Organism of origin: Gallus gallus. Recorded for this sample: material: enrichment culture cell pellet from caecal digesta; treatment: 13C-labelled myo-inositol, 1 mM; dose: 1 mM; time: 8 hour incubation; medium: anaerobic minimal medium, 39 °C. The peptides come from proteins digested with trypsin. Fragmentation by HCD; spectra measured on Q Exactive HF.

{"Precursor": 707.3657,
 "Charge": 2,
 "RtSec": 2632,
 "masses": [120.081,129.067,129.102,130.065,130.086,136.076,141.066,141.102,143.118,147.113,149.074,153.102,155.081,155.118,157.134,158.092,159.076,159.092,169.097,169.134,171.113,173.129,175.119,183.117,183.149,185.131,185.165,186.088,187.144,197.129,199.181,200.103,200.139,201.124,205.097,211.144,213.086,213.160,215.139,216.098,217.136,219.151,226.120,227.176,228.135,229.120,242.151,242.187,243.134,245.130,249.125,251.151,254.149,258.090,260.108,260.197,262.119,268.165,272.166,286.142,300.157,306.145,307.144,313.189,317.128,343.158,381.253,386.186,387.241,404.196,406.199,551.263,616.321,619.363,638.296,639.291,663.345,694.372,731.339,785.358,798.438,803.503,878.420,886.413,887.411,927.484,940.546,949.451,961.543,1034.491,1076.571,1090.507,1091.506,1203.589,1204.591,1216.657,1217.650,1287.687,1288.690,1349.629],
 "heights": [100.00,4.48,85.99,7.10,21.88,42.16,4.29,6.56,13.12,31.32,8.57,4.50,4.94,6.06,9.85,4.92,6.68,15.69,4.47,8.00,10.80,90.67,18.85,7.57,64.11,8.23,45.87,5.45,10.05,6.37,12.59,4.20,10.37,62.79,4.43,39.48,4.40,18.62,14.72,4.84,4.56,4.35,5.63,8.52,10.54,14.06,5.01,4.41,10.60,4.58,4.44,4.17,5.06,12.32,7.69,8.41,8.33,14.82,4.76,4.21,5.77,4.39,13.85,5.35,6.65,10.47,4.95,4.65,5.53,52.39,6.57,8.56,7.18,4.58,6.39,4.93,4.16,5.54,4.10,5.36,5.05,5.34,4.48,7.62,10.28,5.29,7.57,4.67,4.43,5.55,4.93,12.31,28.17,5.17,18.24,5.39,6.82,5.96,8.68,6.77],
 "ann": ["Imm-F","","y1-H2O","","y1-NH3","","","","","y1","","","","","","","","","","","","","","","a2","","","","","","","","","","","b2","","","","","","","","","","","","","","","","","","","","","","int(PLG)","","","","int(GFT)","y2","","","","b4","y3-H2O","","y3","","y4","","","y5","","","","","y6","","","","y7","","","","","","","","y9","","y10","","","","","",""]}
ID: LPLGFTFSFPC[Carbamidomethyl]K
Estimated confidence: 0.99
Other contenders: none close
Modifications: carbamidomethylation on C11
Monoisotopic mass: 1412.7162 Da
Share of listed intensity explained: 37%
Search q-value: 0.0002
Stretches of unproven order: L1-P2